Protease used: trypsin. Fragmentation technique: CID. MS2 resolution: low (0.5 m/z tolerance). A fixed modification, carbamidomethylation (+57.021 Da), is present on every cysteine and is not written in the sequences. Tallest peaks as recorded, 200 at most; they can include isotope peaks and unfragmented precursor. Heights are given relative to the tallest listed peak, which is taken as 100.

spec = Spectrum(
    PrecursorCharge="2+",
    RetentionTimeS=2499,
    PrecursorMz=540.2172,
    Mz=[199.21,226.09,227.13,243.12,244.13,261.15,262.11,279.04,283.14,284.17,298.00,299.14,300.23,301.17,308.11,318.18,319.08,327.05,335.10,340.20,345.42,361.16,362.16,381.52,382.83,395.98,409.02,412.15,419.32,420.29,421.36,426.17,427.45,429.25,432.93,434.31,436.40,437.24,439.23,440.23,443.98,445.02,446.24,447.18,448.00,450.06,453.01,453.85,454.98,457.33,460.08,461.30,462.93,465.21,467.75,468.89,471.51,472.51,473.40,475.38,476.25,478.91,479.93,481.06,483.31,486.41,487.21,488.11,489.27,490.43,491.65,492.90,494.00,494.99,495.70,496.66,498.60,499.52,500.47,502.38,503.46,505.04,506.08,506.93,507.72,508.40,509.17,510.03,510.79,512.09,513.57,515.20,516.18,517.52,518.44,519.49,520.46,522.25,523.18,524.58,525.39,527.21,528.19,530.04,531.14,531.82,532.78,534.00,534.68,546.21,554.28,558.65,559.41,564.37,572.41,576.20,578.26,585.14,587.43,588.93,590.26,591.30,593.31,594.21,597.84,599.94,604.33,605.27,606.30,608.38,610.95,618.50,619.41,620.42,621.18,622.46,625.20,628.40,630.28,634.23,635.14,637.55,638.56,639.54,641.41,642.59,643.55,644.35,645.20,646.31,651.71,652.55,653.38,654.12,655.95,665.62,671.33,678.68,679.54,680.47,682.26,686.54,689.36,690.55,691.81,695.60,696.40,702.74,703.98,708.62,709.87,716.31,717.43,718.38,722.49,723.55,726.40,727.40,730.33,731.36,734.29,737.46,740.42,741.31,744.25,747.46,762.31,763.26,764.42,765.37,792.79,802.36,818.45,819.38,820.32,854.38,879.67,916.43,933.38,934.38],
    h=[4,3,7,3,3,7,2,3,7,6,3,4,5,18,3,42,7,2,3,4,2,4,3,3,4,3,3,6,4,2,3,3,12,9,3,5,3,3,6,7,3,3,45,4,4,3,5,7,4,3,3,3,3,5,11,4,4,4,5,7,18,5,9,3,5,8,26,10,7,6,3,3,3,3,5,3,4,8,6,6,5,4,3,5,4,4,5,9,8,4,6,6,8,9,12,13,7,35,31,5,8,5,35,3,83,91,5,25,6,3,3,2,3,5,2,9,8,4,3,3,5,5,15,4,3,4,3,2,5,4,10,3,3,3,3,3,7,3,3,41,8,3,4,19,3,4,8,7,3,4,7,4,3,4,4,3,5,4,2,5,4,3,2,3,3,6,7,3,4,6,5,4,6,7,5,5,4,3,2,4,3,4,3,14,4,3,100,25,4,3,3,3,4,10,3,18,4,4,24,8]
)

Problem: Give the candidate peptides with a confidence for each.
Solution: YYCFQGNQ
Estimated confidence: secure

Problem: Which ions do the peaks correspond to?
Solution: 261.15 (y2+), 299.14 (a2+), 301.17 (y3-NH3+), 318.18 (y3+), 429.25 (y4-NH3+), 446.24 (y4+), 447.18 (y4+ isotope), 487.21 (b3+), 488.11 (b3+ isotope), 531.14 (prec-H2O++), 593.31 (y5+), 594.21 (y5+ isotope), 634.23 (b4+), 635.14 (b4+ isotope), 762.31 (b5+), 763.26 (b5+ isotope), 819.38 (b6+), 820.32 (b6+ isotope), 933.38 (b7+), 934.38 (b7+ isotope)

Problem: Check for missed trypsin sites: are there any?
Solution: Zero.

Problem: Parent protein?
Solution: Hemopexin (HPX, P02790), residues 198 to 205.

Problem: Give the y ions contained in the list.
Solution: y2, y3, y4 and y5.

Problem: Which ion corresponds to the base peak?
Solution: That peak, m/z 762.31, is b5+: the first 5 residues (YYCFQ), charge 1+.